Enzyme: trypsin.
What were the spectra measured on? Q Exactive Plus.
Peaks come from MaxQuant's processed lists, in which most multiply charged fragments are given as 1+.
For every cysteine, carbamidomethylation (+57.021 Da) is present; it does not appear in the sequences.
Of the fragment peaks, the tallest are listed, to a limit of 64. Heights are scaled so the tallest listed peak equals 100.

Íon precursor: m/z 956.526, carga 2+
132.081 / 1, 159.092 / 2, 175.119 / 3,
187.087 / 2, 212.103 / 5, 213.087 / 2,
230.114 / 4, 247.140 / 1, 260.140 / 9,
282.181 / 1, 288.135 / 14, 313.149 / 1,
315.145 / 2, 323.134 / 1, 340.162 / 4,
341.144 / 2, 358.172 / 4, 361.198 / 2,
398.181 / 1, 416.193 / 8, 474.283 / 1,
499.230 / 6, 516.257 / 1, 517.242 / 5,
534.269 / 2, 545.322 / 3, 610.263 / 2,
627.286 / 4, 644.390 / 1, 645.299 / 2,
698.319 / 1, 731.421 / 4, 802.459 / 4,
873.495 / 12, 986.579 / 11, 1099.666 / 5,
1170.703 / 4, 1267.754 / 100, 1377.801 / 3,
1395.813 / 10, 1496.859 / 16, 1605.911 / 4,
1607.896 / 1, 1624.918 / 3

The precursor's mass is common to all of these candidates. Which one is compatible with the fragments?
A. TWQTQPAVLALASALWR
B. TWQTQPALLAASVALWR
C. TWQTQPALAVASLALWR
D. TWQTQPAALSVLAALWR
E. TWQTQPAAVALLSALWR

Select B (TWQTQPALLAASVALWR). Matching the b and y ions to the spectrum gives 14 for A, 19 for B, 15 for C, 14 for D and 14 for E.

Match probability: 0.99
Matched peaks: 159.092 [W immonium] | 175.119 [y1] | 212.103 [int(QT-H2O)] | 230.114 [int(QT)] | 260.140 [a2] | 282.181 [int(PAL)] | 288.135 [b2] | 315.145 [int(WQ)] | 340.162 [int(QTQ-H2O)] | 358.172 [int(QTQ)] | 361.198 [y2] | 398.181 [b3-H2O] | 416.193 [b3] | 474.283 [y3] | 499.230 [b4-H2O] | 517.242 [b4] | 545.322 [y4] | 627.286 [b5-H2O] | 644.390 [y5] | 645.299 [b5] | 731.421 [y6] | 802.459 [y7] | 873.495 [y8] | 986.579 [y9] | 1099.666 [y10] | 1170.703 [y11] | 1267.754 [y12] | 1377.801 [y13-H2O] | 1395.813 [y13] | 1496.859 [y14] | 1607.896 [y15-NH3] | 1624.918 [y15]